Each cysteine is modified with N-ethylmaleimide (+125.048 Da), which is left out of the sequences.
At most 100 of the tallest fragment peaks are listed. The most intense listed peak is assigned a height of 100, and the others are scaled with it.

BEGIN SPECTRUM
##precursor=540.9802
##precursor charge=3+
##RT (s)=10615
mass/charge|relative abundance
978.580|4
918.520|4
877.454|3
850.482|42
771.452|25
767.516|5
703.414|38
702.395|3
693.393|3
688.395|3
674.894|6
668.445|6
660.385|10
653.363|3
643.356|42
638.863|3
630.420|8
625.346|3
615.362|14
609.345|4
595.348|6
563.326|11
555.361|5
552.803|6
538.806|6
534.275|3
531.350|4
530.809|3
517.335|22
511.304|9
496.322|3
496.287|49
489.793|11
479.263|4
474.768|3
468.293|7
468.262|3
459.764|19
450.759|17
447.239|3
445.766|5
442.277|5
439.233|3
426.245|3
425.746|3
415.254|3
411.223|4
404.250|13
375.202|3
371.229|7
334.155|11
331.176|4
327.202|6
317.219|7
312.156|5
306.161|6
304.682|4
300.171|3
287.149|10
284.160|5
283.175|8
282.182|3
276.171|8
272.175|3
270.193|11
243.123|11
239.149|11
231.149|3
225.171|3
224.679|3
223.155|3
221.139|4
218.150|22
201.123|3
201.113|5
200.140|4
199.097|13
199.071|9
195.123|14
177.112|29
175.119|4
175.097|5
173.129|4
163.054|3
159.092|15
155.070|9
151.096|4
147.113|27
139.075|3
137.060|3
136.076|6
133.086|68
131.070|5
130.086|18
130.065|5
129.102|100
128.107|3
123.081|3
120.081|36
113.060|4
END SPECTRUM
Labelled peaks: [(147.113, "y1 +K"), (218.150, "y2 +A"), (317.219, "y3 +V"), (404.250, "y4 +S"), (517.335, "y5 +L"), (703.414, "y6 +W"), (850.482, "y7 +F"), (425.746, "y7^2+"), (978.580, "y8 +K"), (489.793, "y8^2+"), (563.326, "y9^2+ +F"), (270.193, "b2 +RL"), (496.287, "b4 +PE"), (643.356, "b5 +F"), (771.452, "b6 +K"), (918.520, "b7 +F"), (459.764, "b7^2+"), (552.803, "b8^2+ +W"), (609.345, "b9^2+ +L"), (702.395, "b11^2+ +SV"), (129.102, "y1-18"), (130.086, "y1-17"), (200.140, "y2-18"), (201.123, "y2-17"), (175.119, "b3-18^2+"), (479.263, "b4-17"), (625.346, "b5-18"), (450.759, "b7-18^2+"), (693.393, "b11-18^2+"), (468.293, "a4"), (615.362, "a5"), (272.175, "int WL-28"), (276.171, "int FK"), (300.171, "int WL"), (306.161, "int FW-28"), (334.155, "int FW"), (371.229, "int LSVA"), (447.239, "int FWL"), (534.275, "int FWLS"), (120.081, "immonium F"), (159.092, "immonium W"), (426.245, "y7^2+ M+1")]
Rank 1: RLPEFKFWLSVAK [99%]
Modified residues: none
Precursor error: -0.0 ppm
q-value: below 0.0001
Observed mass: 1619.919 Da
Order not fixed by the main ion series: R1-L2, P3-E4

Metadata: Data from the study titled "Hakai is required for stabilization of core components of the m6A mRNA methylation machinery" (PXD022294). The material is from Drosophila melanogaster. Sample conditions: strain: S2R+; material: cells; genotype: control knockdown (lacZ dsRNA). Digested with trypsin. Measured on Q Exactive Plus (HCD).